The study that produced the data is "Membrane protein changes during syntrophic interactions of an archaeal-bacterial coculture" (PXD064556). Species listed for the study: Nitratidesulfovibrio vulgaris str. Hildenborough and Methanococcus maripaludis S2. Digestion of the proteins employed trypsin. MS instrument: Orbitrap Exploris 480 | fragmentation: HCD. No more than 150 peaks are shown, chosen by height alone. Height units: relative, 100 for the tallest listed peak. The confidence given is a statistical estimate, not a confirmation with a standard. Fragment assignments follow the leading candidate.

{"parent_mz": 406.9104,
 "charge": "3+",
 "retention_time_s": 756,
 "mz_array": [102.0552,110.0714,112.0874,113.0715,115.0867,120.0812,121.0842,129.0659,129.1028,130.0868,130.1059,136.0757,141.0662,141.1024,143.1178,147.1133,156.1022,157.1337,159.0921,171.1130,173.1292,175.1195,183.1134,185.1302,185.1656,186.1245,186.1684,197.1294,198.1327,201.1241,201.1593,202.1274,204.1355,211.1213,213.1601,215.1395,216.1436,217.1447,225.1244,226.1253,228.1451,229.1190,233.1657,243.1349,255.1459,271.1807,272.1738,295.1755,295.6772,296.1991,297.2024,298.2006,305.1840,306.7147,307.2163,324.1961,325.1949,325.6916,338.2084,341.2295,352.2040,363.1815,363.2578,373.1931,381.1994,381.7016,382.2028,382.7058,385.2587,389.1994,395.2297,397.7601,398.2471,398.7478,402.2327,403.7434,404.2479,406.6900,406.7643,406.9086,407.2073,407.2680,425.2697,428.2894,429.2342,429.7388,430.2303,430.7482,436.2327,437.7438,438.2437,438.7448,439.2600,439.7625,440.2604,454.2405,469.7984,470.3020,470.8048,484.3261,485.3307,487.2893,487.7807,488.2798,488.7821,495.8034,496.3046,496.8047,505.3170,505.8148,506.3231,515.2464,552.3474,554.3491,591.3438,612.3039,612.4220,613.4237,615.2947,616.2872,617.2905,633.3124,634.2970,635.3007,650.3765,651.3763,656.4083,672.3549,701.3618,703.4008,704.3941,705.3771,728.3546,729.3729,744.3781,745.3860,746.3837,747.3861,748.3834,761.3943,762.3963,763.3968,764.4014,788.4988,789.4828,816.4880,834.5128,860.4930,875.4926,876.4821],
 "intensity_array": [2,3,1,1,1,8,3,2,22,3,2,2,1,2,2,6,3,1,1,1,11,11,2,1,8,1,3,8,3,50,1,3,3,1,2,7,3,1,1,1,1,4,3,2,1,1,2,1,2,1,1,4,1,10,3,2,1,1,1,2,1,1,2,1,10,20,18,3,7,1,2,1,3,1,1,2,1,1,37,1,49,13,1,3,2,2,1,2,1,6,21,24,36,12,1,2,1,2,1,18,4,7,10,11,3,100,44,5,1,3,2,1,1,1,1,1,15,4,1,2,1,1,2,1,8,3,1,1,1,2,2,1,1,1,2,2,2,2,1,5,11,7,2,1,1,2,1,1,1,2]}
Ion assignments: y1 (175.12); y5 (650.38); y5(2+) (325.69); y6(2+) (403.74); y7(2+) (439.26); y8(2+) (495.80); y9(2+) (552.35); b2 (229.12); y2-17 (271.18); y7-17 (860.49); y7-17(2+) (430.75); y8-17(2+) (487.29); b3-18 (324.20); b4-18 (395.23); a2 (201.12); precursor(3+) (406.91); internal IAR (341.23); internal PQH (363.18); H immonium (110.07); R-17 immonium (112.09); a2 M+1 (202.13); y6(2+) M+1 (404.25); y7(2+) M+1 (439.76); y7(2+) M+2 (440.26); y8(2+) M+1 (496.30); y8(2+) M+2 (496.80); y5 M+1 (651.38)
Best match: DIIARPQHLR
Conf.: high, 99%
Other contenders: nothing close
Chemical formula: C53H91N19O14; Share of listed intensity explained: 37%; Source protein: Large ribosomal subunit protein eL21 (rpl21e, Q6M125); Species: Methanococcus maripaludis; Residues whose order the peaks leave open: P6-L9
Probable second peptide in the scan: SLKVLPR, 2+, precursor 406.77. Ions: y2 (272.17); y3 (385.26); b4 (428.29); y4 (484.33); y5 (612.42)